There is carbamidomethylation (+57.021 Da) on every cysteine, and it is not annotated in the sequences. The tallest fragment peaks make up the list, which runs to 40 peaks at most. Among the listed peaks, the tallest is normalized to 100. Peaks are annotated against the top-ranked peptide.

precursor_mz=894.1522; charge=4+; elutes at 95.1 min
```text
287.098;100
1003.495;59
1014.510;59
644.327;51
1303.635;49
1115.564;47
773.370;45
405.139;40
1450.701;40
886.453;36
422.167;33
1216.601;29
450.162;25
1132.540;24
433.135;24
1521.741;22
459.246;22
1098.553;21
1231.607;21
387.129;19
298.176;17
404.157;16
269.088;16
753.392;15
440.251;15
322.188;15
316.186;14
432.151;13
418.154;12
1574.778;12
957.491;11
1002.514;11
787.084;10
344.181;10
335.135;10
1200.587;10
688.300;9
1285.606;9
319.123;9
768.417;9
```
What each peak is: 269.088 = b3-H2O | 287.098 = b3 | 298.176 = int. VTP | 322.188 = y2 | 335.135 = int. NGY | 418.154 = int. CWA | 422.167 = a4 | 432.151 = b4-H2O | 433.135 = b4-NH3 | 440.251 = int. PVKD | 450.162 = b4 | 459.246 = y3 | 644.327 = y5 | 773.370 = y6 | 886.453 = y7 | 957.491 = y8 | 1014.510 = y9 | 1115.564 = y10 | 1216.601 = y11 | 1303.635 = y12 | 1450.701 = y13 | 1521.741 = y14
Proposed peptide: DNGYVTPVKDQGQCGSCWAFSTTGALEGQHFR
Estimated confidence: good, 90%
PTMs: only the fixed ones
Elemental formula: C153H225N45O51S2
Precursor error: -1.1 ppm
Share of listed intensity explained: 68%
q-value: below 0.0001
Order not fixed by the main ion series: D1-G3, V5-W18, G28-Q29, F31-R32

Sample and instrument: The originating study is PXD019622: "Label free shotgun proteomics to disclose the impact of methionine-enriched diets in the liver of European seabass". The material is from Dicentrarchus labrax. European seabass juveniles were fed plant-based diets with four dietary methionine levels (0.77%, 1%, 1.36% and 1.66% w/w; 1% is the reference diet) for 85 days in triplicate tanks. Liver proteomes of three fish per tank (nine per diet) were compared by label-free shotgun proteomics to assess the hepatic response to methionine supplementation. Recorded for this sample: material: liver; time: 85 days of feeding. Peptides were produced with trypsin as the protease. The data come from Q Exactive.